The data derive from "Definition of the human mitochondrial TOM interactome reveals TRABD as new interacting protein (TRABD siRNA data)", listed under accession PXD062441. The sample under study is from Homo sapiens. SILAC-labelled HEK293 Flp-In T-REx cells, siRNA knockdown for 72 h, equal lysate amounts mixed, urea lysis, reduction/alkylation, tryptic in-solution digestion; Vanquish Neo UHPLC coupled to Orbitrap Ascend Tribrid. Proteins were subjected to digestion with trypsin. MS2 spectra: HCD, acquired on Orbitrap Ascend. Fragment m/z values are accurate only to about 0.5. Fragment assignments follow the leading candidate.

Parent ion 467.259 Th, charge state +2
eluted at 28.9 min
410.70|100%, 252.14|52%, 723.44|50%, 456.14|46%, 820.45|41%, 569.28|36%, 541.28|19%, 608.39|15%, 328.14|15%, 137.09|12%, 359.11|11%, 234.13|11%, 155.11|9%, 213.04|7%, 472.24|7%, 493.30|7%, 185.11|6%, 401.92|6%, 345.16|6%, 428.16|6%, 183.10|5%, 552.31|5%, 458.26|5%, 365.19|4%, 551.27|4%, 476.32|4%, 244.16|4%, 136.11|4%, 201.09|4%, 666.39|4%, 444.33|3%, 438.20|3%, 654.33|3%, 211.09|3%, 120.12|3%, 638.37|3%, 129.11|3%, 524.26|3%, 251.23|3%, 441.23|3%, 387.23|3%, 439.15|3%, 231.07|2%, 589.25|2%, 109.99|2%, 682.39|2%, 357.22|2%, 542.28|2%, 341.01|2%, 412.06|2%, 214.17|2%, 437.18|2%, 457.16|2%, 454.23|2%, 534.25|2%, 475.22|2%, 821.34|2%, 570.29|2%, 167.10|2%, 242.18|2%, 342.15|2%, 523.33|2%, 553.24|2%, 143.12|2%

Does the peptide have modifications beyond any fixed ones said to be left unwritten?
Yes, the following: a heavy SILAC label on K8.

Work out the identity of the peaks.
mz,ion
137.09,y1-H2O
155.11,y1
183.10,a2
211.09,b2
234.13,y2-H2O
252.14,y2
365.19,y3
410.70,y7²⁺
441.23,b4
458.26,precursor-H2O²⁺
476.32,y4-NH3
493.30,y4
541.28,a5
551.27,b5-H2O
552.31,b5-NH3
553.24,b5-NH3 isotope
569.28,b5
570.29,b5 isotope
608.39,y5
654.33,a6
682.39,b6
723.44,y6
820.45,y7
821.34,y7 isotope

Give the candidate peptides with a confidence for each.
LPDDQIPK[Label:13C(6)15N(2)] [very strong]

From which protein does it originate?
ATP-dependent 6-phosphofructokinase, platelet type (PFKP, Q01813), residues 401 to 408.